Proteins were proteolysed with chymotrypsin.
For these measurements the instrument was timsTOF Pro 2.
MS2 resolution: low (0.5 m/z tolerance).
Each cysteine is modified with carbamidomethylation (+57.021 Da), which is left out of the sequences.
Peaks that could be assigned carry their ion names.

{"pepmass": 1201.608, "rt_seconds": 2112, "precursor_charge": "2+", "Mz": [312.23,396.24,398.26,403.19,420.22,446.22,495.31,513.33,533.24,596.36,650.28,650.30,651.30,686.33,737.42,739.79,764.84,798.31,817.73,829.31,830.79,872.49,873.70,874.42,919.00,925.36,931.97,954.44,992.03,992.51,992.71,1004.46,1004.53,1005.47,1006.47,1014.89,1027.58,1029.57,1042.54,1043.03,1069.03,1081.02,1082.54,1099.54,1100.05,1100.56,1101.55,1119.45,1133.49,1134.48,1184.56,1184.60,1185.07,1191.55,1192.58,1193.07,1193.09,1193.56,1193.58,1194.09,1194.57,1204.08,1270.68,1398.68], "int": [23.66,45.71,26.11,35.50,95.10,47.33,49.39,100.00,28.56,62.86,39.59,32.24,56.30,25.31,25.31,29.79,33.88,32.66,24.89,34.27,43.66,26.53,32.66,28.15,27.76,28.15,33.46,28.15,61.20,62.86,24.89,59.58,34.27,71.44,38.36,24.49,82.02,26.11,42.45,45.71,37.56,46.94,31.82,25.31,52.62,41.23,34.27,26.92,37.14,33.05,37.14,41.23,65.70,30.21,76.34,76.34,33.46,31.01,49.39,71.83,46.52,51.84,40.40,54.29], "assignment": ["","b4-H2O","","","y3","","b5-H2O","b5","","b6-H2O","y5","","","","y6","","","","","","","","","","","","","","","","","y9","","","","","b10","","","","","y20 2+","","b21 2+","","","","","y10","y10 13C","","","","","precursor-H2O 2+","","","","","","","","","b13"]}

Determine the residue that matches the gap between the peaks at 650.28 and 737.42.
Here the gap is 87.14, a match for serine (S) with its residue mass of 87.03.

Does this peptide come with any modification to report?
Nope.

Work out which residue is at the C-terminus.
It is tryptophan (W).

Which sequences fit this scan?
{"QIATVTEKGVEIEGPLSTETNW": "confident"}

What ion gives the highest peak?
mz=513.33; ion=b5; description=the first 5 residues (QIATV), charge 1+

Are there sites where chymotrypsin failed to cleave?
1, C-terminal to L16.

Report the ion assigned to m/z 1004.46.
m/z 1004.46 corresponds to y9, i.e. the last 9 residues (GPLSTETNW), charge 1+.

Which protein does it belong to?
Proteasome subunit beta type-4 (PSMB4, P28070), residues 233 to 254.